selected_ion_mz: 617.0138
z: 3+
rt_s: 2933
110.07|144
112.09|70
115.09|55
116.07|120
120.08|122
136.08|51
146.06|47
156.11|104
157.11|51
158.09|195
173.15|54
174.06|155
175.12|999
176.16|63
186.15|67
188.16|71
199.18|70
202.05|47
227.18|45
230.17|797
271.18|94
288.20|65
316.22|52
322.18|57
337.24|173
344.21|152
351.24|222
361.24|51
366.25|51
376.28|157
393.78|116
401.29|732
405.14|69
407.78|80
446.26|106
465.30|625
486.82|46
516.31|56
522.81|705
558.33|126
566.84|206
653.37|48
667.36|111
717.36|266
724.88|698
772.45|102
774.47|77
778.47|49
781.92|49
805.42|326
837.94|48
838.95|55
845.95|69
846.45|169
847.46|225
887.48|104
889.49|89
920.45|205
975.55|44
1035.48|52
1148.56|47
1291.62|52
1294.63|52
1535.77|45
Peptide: [TMT6plex]-NK[TMT6plex]LDDAW[Dioxidation]DLLR
Assignment confidence: 90%
Modified residues: a TMT 6/10/11-plex tag on the N-terminus, a TMT 6/10/11-plex tag on K2 and dioxidation on W7; Chemical formula: C76[13C]8H135N19[15N]2O25; Monoisotopic mass: 1848.0147 Da; Backbone bonds with an ion: 10 of 10; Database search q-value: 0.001; Protein: Laminin subunit alpha-2 (Lama2, Q60675); Position in protein: 1777-1787
Matched peaks:
175.12  y1
288.20  y2
401.29  y3
516.31  y4
805.42  y6
920.45  y7
1035.48  y8
1148.56  y9
344.21  b1
351.24  b2++
407.78  b3++
465.30  b4++
522.81  b5++
558.33  b6++
667.36  b7++
724.88  b8++
157.11  y1-H2O
158.09  y1-NH3
271.18  y2-NH3
717.36  y5-NH3
316.22  a1
199.18  LL-CO internal
227.18  LL internal
405.14  DAW[Dioxidation] internal
112.09  imm. R-NH3
230.17  intact tag

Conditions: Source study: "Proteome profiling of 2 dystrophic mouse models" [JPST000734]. Source species: Mus musculus. Recorded for this sample: strain: C57BL/6 background; material: tibialis anterior muscle; health: mixed: healthy and Duchenne muscular dystrophy models; multiplexed genotypes: wild type, mdx, mdx52 (3 mice each); fraction: IEF fraction 47. Digestion was done with trypsin. Instrument = Q Exactive; fragmentation = HCD.